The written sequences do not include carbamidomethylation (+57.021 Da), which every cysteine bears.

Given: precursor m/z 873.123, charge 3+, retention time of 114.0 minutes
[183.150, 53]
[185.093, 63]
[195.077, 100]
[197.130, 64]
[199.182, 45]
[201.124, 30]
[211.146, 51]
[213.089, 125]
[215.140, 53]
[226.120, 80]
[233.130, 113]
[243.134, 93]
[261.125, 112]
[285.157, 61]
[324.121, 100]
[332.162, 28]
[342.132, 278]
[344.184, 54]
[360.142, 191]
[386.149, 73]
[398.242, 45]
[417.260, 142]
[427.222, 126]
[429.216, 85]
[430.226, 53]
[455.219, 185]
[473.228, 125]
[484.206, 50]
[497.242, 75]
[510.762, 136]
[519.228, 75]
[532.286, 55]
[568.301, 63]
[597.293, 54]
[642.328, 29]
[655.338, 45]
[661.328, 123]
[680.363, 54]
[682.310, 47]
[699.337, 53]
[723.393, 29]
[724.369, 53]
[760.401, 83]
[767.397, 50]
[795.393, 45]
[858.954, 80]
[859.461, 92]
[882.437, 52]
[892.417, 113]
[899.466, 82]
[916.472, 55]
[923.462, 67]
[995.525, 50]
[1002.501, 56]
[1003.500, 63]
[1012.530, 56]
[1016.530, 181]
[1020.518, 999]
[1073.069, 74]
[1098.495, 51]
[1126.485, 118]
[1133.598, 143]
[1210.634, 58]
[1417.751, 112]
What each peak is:
- internal IP-28, 183.150
- internal IS, 201.124
- internal IP, 211.146
- b2-18, 213.089
- internal EI-28, 215.140
- internal PY-28, 233.130
- internal EI, 243.134
- internal PY, 261.125
- internal IGN, 285.157
- b3-18, 342.132
- internal TEI, 344.184
- b3, 360.142
- internal IGNL, 398.242
- y3, 417.260
- b4-18, 455.219
- b4, 473.228
- y8^2, 510.762
- y4, 532.286
- b5-18, 568.301
- b6-18, 655.338
- y5, 661.328
- y6, 760.401
- y15^2, 858.954
- y15^2+i, 859.461
- y16^2, 916.472
- y7, 923.462
- y8-18, 1002.501
- y8-17, 1003.500
- y18^2, 1016.530
- y8, 1020.518
- y19^2, 1073.069
- y9, 1133.598
- y12, 1417.751
Matches: {"ETEIISLDGEIGNLIPYVEDNRK": "almost certain, 99%"}
PTMs: none
Monoisotopic mass: 2616.3283 Da
Protein: Senescence marker protein-30, putative (IscW_ISCW022359, B7QF78)
Location: 265-287
Organism: Ixodes scapularis
Precursor neutral mass: 2616.347 Da
Order not shown by the fragments: E1-E3, S6-L7, G9-I11, G12-L14, N21-K23

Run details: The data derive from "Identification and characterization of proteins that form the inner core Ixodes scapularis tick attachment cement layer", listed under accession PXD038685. Organisms in this study: Ixodes scapularis and Oryctolagus cuniculus. Digestion enzyme: trypsin. Run on Q Exactive HF.